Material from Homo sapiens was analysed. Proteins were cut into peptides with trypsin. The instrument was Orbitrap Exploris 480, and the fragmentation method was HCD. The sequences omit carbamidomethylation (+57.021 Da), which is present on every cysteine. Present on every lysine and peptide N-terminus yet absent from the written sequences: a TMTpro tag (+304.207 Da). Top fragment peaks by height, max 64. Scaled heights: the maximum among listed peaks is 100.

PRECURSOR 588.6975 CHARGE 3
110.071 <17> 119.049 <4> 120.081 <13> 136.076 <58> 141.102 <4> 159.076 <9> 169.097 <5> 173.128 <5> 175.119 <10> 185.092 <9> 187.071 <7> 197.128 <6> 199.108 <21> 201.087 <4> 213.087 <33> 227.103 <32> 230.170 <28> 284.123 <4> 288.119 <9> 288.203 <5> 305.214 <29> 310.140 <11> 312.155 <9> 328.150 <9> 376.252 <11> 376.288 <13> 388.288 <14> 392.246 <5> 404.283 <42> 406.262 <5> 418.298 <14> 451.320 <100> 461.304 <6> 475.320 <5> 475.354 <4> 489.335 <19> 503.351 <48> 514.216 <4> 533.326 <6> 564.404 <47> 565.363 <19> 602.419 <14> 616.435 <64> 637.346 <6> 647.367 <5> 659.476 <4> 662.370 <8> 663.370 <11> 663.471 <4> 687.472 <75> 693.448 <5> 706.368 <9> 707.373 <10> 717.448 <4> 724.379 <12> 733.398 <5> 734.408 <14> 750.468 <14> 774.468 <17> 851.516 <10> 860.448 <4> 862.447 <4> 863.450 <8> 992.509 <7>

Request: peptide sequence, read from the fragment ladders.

With m/z 588.6975 and charge 3+, the precursor has a neutral mass of 1763.071 Da.

Stepping through the y ions from the C-terminus, beginning from water plus a proton (19.018):
y1 451.320: +432.302 = K(+304.21)
y2 564.404: +113.084 = L/I
y3 693.448: +129.044 = E
y4 750.468: +57.020 = G
y5 851.516: +101.048 = T
What is left from the last y ion to MH+: 912.56 = a gap of unknown composition

b ions, from the N-terminus, starting at a proton (1.007):
b1 404.283: +403.276 = V with the terminal +304.21
b2 503.351: +99.068 = V
b3 616.435: +113.084 = L/I
b4 687.472: +71.037 = A

b 687.472 plus y 851.516 differs from the neutral mass plus two protons by 226.10 = a gap consistent with E + P

Partial sequence: VVLA<226.10>TGELK. I and L are not distinguished.

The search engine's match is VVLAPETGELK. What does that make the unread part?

Gap 226.10 -> PE (226.095)
Total: 1763.069 Da calculated, 1763.071 Da from the precursor.

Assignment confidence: near certain
Fragment assignments:
* 141.10 = AP-CO internal
* 159.08 = TG internal
* 169.10 = AP internal
* 187.07 = GE internal
* 199.11 = PE-CO internal
* 227.10 = PE internal
* 288.12 = ETG internal
* 305.21 = intact tag
* 310.14 = PET-H2O internal
* 328.15 = PET internal
* 376.29 = a1
* 404.28 = b1
* 451.32 = y1
* 475.35 = a2
* 503.35 = b2
* 514.22 = PETGE internal
* 564.40 = y2
* 616.44 = b3
* 659.48 = a4
* 687.47 = b4
* 693.45 = y3
* 750.47 = y4
* 851.52 = y5